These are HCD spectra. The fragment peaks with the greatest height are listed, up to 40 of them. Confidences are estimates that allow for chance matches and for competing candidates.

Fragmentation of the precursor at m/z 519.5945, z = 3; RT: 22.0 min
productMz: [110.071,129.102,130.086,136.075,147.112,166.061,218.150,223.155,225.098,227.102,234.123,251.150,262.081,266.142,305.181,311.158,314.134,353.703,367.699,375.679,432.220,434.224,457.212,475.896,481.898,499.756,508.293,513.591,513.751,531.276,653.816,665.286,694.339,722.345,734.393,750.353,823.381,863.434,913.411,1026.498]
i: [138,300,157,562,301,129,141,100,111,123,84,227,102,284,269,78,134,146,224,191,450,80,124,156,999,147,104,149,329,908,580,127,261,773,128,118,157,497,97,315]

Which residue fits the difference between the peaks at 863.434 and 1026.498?
That is a gap of 163.064, so it matches tyrosine (Y) (residue mass 163.063).

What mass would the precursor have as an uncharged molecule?
It is 1555.762 Da, since (m/z − 1.00728) × 3 gives that value.

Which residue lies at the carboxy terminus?
K (lysine).

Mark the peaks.
- y1, 147.11
- y2, 218.15
- y3, 305.18
- y4, 434.22
- y5, 531.28
- y5 2+, 266.14
- y6, 694.34
- y7, 823.38
- y11 2+, 653.82
- y12 2+, 722.35
- y12 3+, 481.90
- b2, 251.15
- b4, 508.29
- b6, 734.39
- b6 2+, 367.70
- b7, 863.43
- b7 2+, 432.22
- b8, 1026.50
- b8 2+, 513.75
- y1-H2O, 129.10
- y1-NH3, 130.09
- a2, 223.16
- precursor-H2O 3+, 513.59
- PE internal, 227.10
- PES internal, 314.13
- H immonium, 110.07
- Y immonium, 136.08

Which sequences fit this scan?
LHRTPEEYPESAK [0.99]